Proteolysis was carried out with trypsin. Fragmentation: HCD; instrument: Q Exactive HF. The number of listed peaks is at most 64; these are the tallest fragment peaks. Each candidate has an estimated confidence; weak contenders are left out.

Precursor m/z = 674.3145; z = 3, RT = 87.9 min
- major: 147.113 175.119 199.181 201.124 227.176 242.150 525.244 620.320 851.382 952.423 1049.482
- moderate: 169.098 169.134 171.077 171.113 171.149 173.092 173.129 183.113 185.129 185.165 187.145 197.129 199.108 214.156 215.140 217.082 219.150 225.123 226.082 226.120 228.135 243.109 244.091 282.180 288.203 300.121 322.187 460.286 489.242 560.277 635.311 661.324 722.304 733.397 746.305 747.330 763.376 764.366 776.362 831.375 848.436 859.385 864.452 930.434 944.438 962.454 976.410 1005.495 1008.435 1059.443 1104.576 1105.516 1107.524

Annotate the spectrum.
175.12  y1
288.20  y2
460.29  y4
620.32  y5
733.40  y6
848.44  y7
962.45  y8
217.08  b2
746.31  b6
859.39  b7
930.43  b8
1059.44  b9
300.12  b5-H2O^2

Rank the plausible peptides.
TDEDREIAENDLC[Carbamidomethyl]TAIR - 99%

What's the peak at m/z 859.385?
You are looking at b7 at m/z 859.385, which corresponds to the first 7 residues (TDEDREI), charge 1+.

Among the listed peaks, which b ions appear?
b2, b6, b7, b8 and b9.